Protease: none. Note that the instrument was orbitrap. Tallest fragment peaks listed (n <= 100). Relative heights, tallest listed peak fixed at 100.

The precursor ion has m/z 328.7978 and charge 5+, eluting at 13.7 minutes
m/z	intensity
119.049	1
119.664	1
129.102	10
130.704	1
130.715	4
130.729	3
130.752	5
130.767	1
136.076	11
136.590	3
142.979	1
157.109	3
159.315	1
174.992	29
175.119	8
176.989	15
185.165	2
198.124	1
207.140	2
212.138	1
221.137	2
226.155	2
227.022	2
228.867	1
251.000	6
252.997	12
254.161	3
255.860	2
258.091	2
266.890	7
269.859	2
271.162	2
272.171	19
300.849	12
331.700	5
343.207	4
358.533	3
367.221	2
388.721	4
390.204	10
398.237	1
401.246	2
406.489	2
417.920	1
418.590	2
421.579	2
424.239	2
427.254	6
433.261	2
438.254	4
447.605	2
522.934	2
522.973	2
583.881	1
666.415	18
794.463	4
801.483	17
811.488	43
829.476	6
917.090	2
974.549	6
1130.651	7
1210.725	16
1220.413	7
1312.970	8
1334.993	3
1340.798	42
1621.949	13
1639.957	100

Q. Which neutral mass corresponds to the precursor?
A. 1638.953 Da. Working: subtract the proton mass 1.00728 from the m/z, then multiply by 5.

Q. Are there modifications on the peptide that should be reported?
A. No reportable modification.

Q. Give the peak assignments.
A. 175.119 -> y(1)+ | 272.171 -> y(2)+ | 136.590 -> y(2)++ | 343.207 -> y(3)+ | 811.488 -> y(7)+ | 974.549 -> y(8)+ | 157.109 -> b(2)++ | 221.137 -> b(3)++ | 666.415 -> b(5)+ | 829.476 -> b(6)+ | 1210.725 -> b(9)+ | 433.261 -> b(10)+++ | 254.161 -> y(2)-H2O+ | 794.463 -> y(7)-NH3+ | 424.239 -> b(3)-NH3+ | 801.483 -> a(6)+ | 1639.957 -> p+ | 136.076 -> imm. Y

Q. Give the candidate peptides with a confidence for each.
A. RRQPKYPRKSAPR
Conf.: 99%

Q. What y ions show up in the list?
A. y1, y2, y3, y7 and y8.

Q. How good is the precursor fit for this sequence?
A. -1.0 ppm, based on a calculated m/z of 328.7981.